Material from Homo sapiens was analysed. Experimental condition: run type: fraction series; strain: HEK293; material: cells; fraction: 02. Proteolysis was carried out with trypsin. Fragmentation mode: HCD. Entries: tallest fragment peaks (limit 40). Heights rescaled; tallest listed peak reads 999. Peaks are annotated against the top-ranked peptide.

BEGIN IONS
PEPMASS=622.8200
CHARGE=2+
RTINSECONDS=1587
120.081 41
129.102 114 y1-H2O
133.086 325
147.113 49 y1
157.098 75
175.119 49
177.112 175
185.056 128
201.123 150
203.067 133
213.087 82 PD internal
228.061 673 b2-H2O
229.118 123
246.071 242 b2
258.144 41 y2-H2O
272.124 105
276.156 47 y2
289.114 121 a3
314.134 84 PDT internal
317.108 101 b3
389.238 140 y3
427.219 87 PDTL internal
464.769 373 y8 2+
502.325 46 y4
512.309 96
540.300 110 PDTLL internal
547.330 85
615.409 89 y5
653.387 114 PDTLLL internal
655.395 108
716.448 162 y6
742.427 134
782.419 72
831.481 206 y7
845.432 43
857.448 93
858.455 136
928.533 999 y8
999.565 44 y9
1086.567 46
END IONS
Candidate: [Carbamyl]-SDAPDTLLLEK 99%
Calculated mass: 1243.6296 Da
Mass error: -3.3 ppm
Bond coverage: 9 of 10
From protein: Geranylgeranyl transferase type-2 subunit beta (RABGGTB, P53611)
Residues: 12-22
Precursor neutral mass: 1243.625 Da
Residues the ladder does not order: S1-D2